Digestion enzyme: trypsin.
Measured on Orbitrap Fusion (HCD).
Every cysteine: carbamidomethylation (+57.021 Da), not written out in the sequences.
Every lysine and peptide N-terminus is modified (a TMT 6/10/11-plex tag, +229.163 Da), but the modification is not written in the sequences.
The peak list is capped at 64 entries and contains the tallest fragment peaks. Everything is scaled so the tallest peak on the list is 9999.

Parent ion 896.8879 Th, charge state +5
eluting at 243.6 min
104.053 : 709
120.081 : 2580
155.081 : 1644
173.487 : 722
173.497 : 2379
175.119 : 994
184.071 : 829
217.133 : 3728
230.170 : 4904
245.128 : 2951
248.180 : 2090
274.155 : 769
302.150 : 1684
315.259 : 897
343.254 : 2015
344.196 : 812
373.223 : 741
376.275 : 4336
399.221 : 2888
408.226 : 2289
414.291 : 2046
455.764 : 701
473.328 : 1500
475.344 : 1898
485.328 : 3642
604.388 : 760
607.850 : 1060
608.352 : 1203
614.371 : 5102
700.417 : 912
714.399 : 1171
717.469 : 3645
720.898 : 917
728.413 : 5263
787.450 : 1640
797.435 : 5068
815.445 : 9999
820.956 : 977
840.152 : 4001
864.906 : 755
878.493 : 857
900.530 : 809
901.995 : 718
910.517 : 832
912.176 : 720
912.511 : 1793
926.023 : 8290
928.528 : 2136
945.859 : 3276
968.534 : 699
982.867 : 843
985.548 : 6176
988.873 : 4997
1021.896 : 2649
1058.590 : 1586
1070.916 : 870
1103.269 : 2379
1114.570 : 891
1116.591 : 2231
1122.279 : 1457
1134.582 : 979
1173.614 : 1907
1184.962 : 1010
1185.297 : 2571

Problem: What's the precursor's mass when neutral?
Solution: Applying (m/z − 1.00728) × 5 yields 4479.403 Da.

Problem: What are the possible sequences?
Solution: IAAENSIGMGPFVETTDALVIRDPITVPERPEDLEVK - secure

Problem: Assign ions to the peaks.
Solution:
mz,ion
104.053,imm(M)
120.081,imm(F)
155.081,internal GP
217.133,internal PF-CO
230.170,tag ion
245.128,internal PF
302.150,internal GPF
315.259,a1
343.254,b1
344.196,internal PFV
376.275,y1
399.221,internal DALV
414.291,b2
475.344,y2
485.328,b3
604.388,y3
607.850,y8²⁺
608.352,y8²⁺ isotope
614.371,b4
700.417,a5
717.469,y4
720.898,y10²⁺
728.413,b5
787.450,a6
797.435,b6-H2O
815.445,b6
820.956,y12²⁺
840.152,y20³⁺
878.493,y21³⁺
900.530,a7
910.517,b7-H2O
912.176,y22³⁺
912.511,y22³⁺ isotope
926.023,y14²⁺
928.528,b7
945.859,y23³⁺
985.548,b8
988.873,y24³⁺
1021.896,y25³⁺
1058.590,y7
1070.916,y26³⁺
1103.269,y27³⁺
1116.591,b9
1122.279,y28³⁺
1173.614,b10
1184.962,y30³⁺
1185.297,y30³⁺ isotope

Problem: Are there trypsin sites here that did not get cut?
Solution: The count is 1, after R22.

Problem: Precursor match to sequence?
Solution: m/z (calc) = 896.8868; error = +1.2 ppm.

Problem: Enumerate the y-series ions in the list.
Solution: y1, y2, y3, y4, y7, y8, y10, y12, y14, y20, y21, y22, y23, y24, y25, y26, y27, y28 and y30.